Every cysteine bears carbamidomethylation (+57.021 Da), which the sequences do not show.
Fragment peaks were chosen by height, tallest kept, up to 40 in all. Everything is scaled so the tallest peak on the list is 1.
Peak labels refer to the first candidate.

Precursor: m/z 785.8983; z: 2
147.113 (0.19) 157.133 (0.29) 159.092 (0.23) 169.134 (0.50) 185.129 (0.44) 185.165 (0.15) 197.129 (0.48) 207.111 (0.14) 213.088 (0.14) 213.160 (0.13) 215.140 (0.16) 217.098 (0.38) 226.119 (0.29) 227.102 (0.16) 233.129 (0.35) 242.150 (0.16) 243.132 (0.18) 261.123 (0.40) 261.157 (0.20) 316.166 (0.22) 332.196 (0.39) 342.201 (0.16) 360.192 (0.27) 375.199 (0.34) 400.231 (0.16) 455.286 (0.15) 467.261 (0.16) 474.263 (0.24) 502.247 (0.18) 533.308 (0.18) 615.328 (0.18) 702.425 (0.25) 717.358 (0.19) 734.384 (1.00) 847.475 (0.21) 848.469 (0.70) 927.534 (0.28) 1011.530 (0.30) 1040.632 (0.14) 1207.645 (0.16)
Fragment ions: 147.113: y1+ +K, 533.308: y4+ +WLS, 848.469: y7+ +PAF, 1011.530: y8+ +Y, 1207.645: y10+ +PV, 734.384: y6-NH3+, 217.098: b2-H2O+, 207.111: a2+, 316.166: int(PAF), 360.192: int(PVY), 502.247: int(PAFW), 615.328: int(PAFWL), 159.092: immonium W
Top candidate: FSEPVYPAFWLSK
Reliability: 0.90
PTMs: none
Precursor mass error: -3.0 ppm
Intensity explained: 38%
Cleavages seen: 5 of 12
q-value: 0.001
Organism: Equus caballus
Measured neutral mass: 1569.782 Da
Stretches of unproven order: F1-E3, P4-V5, P7-F9, W10-S12

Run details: Sample organism: Equus caballus. Protein digestion was performed with trypsin. Peptides were fragmented with HCD.